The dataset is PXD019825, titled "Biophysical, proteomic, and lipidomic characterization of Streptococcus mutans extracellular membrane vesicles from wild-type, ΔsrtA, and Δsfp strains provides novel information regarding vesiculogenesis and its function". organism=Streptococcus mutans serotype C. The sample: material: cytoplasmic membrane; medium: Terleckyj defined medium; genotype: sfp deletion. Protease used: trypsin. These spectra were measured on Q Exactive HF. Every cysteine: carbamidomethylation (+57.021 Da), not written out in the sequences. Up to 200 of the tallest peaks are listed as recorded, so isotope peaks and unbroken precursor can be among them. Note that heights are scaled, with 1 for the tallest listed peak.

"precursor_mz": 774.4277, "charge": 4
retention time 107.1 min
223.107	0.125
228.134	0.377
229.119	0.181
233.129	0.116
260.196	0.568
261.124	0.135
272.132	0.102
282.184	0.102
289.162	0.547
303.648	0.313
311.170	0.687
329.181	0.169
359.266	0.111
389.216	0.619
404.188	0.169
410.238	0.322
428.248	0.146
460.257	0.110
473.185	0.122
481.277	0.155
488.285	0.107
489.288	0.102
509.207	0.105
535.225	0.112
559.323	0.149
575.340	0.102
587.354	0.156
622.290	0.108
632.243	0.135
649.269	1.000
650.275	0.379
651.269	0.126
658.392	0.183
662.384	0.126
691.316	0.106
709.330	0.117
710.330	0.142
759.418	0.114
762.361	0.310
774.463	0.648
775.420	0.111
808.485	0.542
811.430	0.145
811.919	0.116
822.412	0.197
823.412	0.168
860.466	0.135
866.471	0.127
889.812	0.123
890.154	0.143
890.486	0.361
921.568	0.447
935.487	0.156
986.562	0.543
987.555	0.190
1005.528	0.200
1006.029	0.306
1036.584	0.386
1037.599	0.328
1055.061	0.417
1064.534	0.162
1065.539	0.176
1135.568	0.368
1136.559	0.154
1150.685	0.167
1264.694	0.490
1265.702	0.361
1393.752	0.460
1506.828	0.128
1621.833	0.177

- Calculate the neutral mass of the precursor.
  With 1.00728 as the proton mass, (m/z − 1.00728) × 4 = 3093.682 Da.

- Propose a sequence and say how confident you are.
    AGVTVAPYKVVTSSLDLEDLDLGKTYVLK 99%

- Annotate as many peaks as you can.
  b3 228.134 | y2 260.196 | b4-H2O 311.170 | b4 329.181 | y3 359.266 | int PYK 389.216 | b5-H2O 410.238 | b5 428.248 | int DLED 473.185 | b6-H2O 481.277 | int PYKV 488.285 | y10(2+) 575.340 | int PYKVV 587.354 | y7 808.485 | y14(2+) 811.430 | y24(3+) 889.812 | y8 921.568 | b10 986.562 | y18(2+) 1005.528 | y18(2+)+i 1006.029 | y9 1036.584 | y19(2+) 1055.061 | b22-NH3(2+) 1135.568 | y11 1264.694 | y11+i 1265.702 | y12 1393.752 | y13 1506.828 | y14 1621.833

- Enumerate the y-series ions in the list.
  y2, y3, y7, y8, y9, y10, y11, y12, y13, y14, y18, y19 and y24.